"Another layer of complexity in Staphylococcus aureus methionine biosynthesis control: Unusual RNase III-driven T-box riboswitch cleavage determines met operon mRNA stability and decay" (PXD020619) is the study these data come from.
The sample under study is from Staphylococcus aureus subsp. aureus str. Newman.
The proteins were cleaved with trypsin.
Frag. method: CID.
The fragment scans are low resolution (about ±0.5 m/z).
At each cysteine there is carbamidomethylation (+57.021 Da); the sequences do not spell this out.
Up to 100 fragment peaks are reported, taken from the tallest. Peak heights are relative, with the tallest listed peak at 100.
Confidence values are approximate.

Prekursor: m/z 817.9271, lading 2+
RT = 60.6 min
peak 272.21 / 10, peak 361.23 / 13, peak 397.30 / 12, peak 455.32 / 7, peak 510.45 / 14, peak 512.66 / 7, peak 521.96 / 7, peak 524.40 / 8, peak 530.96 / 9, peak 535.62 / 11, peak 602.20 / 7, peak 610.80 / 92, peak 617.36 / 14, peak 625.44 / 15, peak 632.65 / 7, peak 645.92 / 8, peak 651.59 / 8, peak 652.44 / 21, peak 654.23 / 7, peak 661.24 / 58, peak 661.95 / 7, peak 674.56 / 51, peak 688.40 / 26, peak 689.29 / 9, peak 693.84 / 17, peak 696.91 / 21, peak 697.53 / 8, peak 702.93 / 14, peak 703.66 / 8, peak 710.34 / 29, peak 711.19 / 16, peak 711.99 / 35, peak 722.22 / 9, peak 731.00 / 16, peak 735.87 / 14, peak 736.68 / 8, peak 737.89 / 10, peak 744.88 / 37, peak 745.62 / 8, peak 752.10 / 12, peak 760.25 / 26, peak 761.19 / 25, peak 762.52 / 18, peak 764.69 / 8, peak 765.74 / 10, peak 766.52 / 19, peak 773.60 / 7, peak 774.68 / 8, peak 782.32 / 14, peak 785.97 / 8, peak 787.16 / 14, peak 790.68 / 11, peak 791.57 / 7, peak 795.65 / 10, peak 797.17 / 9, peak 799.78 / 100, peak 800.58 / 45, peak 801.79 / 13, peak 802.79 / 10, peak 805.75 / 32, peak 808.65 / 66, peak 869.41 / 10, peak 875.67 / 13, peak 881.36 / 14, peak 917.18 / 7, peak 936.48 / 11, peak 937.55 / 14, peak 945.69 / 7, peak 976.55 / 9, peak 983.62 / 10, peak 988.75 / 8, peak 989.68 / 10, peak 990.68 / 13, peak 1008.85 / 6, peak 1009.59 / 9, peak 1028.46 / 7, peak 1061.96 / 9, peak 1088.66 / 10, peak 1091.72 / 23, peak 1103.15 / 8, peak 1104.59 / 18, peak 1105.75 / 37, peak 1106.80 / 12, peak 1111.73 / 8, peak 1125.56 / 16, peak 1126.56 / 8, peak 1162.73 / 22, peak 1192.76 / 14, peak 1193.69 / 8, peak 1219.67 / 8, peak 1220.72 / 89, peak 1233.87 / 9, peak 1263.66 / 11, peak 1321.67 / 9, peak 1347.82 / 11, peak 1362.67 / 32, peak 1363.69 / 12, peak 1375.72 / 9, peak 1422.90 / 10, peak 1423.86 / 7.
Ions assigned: 510.45 [y4], 625.44 [y5], 762.52 [y6], 875.67 [y7], 990.68 [y8], 1091.72 [y9], 1162.73 [y10], 1233.87 [y11], 645.92 [y12++], 1347.82 [y13], 674.56 [y13++], 731.00 [y14++], 774.68 [y15++], 1125.56 [b12], 1375.72 [b14], 744.88 [b15++], 455.32 [b6-H2O], 617.36 [a8 or y11++], 808.65 [precursor-H2O++], 1126.56 [b12 isotope]
Putative IDs:
* SSIGGAATDLHDHLIK (99%)
Chemical formula: C70H115N21O24
Precursor error: -1.7 ppm
Matched intensity: 22%
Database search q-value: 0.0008
Species: Staphylococcus aureus
Observed mass: 1633.840 Da